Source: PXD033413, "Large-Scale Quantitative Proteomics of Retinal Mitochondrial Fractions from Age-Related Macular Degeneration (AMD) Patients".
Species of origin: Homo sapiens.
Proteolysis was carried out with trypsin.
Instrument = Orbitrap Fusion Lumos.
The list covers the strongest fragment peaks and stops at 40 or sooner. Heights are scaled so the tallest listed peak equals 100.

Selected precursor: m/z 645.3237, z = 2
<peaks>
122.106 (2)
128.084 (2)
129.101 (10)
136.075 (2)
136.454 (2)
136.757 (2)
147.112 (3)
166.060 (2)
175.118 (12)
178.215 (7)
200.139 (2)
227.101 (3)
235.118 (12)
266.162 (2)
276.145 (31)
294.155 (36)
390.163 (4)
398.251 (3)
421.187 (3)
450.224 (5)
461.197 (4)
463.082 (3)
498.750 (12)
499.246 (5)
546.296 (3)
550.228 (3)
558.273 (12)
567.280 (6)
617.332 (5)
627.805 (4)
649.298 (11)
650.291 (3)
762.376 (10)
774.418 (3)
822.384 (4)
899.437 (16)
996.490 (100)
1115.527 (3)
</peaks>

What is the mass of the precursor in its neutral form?
From (m/z − 1.00728) × 2 we get 1288.633 Da.

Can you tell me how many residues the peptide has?
Number of residues: 11.

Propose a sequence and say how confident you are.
{"GVHPHIVEMDR": 0.99}

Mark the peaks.
129.101 (a2) | 175.118 (y1) | 235.118 (HP internal) | 266.162 (a3) | 276.145 (b3-18) | 294.155 (b3) | 421.187 (y3) | 450.224 (y7^2) | 498.750 (y8^2) | 550.228 (y4) | 558.273 (b10^2) | 567.280 (y9^2) | 649.298 (y5) | 762.376 (y6) | 899.437 (y7) | 996.490 (y8) | 1115.527 (b10)